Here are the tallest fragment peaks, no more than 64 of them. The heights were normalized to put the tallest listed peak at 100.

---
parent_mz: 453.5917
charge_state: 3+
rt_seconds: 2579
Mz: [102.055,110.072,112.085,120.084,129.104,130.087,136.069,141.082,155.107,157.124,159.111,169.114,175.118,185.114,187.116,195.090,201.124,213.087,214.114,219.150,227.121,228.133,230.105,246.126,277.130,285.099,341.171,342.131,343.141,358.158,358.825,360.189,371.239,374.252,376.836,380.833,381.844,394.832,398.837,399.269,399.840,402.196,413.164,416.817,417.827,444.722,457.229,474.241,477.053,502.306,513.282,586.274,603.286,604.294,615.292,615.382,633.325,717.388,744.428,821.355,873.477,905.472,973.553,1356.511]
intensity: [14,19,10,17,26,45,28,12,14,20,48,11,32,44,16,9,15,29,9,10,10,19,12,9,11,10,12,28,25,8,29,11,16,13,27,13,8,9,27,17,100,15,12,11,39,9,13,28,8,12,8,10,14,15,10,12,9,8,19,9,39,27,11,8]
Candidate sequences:
* TTALVEELQAKR (confidence 90%)
Modifications: none
Chemical formula: C58H103N17O20
Calculated mass: 1357.7565 Da
Intensity explained: 13%
Backbone bonds with an ion: 6 of 11
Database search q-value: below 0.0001
Protein match: Predicted glycosyltransferases (Cgl1117, Q8NRD5)
Stretches of unproven order: T1-V5, A10-K11
Ion assignments:
  873.477 y_7
  175.118 y_1
  744.428 y_6
  102.055 E immonium
  374.252 y_3
  502.306 y_4
  615.382 y_5
  112.085 R-NH3 immonium

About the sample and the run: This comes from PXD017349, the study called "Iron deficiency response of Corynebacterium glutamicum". Source species: Corynebacterium glutamicum ATCC 13032. Sample conditions: strain: ATCC 13032; genotype: wild type; material: cells; medium: glucose minimal medium; time: late exponential phase; treatment: regular iron; dose: 36 µM iron. Proteins were proteolysed with trypsin. Mass spectrometer: TripleTOF 6600.